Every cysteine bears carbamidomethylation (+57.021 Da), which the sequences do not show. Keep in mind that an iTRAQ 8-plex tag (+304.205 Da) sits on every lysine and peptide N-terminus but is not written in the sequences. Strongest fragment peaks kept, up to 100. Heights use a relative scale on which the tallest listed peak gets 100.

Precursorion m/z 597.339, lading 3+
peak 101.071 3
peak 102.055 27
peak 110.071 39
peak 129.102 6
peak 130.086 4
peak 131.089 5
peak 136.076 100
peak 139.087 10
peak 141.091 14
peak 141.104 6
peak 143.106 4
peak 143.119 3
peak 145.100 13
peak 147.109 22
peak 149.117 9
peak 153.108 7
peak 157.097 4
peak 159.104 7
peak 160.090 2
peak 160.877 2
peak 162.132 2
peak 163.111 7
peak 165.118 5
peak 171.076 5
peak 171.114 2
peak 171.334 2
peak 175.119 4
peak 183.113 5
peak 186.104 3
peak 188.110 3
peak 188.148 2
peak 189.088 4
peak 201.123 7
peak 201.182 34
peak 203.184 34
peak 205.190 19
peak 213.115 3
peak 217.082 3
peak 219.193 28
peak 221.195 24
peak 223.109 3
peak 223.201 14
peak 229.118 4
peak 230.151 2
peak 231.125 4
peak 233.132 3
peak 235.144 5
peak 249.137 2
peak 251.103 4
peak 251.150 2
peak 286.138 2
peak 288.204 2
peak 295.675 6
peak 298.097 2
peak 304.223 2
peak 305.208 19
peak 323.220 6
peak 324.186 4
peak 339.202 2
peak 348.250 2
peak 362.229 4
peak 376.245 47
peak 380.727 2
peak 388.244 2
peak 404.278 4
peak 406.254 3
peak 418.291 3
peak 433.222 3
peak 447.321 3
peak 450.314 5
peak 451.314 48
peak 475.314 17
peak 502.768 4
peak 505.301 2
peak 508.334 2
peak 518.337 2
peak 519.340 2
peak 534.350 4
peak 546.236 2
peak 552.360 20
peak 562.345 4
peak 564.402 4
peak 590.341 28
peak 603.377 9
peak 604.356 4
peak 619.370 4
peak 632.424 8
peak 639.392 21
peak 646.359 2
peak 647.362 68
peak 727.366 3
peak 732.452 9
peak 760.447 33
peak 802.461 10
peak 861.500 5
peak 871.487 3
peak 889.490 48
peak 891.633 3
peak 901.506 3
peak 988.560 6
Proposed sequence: AVDGIEVYSTK, firm, 99%
Mods: only the fixed ones
Chemical formula: C66[13C]14H132N18[15N]2O25
Intensity explained: 53%
Backbone bonds with an ion: 10 of 10
Observed mass: 1788.995 Da
Residues whose order the peaks leave open: none
Annotation:
imm. E 102.055
imm. Y 136.076
internal-ST-H2O 171.076
internal-ST 189.088
internal-EV-CO 201.123
internal-EV 229.118
internal-YS 251.103
internal-DGI 286.138
cleaved tag 305.208
a(1) 348.250
b(1) 376.245
a(2) 447.321
y(1) 451.314
b(2) 475.314
y(2)-H2O 534.350
y(2) 552.360
a(3) 562.345
b(3) 590.341
a(4) 619.370
y(3) 639.392
b(4) 647.362
a(5) 732.452
b(5) 760.447
y(4) 802.461
b(6)-H2O 871.487
b(6) 889.490
b(7) 988.560

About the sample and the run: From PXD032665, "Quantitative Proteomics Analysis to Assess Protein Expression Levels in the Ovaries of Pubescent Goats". The sample derives from Capra hircus. The digesting enzyme was trypsin. Tandem mass spectra were obtained on Q Exactive HF.